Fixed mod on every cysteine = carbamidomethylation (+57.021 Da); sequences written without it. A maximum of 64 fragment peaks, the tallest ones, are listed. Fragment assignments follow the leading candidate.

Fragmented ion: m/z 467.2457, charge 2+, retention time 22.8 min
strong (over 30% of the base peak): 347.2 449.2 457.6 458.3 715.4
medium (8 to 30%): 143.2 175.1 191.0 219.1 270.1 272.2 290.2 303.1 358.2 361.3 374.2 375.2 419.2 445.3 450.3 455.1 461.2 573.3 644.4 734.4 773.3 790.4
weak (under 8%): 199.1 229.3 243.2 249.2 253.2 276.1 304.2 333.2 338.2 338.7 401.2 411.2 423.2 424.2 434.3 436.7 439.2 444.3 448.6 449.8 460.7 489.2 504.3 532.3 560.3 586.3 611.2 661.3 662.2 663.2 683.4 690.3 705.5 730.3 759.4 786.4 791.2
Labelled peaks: 458.3 (p-H2O++) | 715.4 (y7+) | 445.3 (y4+) | 644.4 (y6+) | 175.1 (y1+) | 219.1 (b2+) | 573.3 (y5+) | 361.3 (b4+) | 374.2 (y3+) | 358.2 (y7++) | 290.2 (b3+) | 191.0 (a2+) | 303.1 (y2+) | 272.2 (b3-H2O+) | 759.4 (b8+) | 786.4 (y8+) | 489.2 (b5+) | 333.2 (a4+) | 532.3 (a6+) | 560.3 (b6+)
Top hit: FAAAQAAQR (confidence 99%)
Modified residues: none | Calculated mass: 932.4828 Da | Mass error: -6.4 ppm | Share of listed intensity explained: 48% | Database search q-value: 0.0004 | Taxon: Prymnesium parvum

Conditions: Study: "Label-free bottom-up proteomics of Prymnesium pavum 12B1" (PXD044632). Sample origin: Prymnesium parvum. Experimental condition: strain: 12B1; material: lyophilized cell pellet; extract: tryptic peptides (urea/SDS lysate). Digested with trypsin. Recorded with CID fragmentation (instrument: Orbitrap Fusion). Low-resolution MS/MS; allow 0.5 m/z on fragment masses.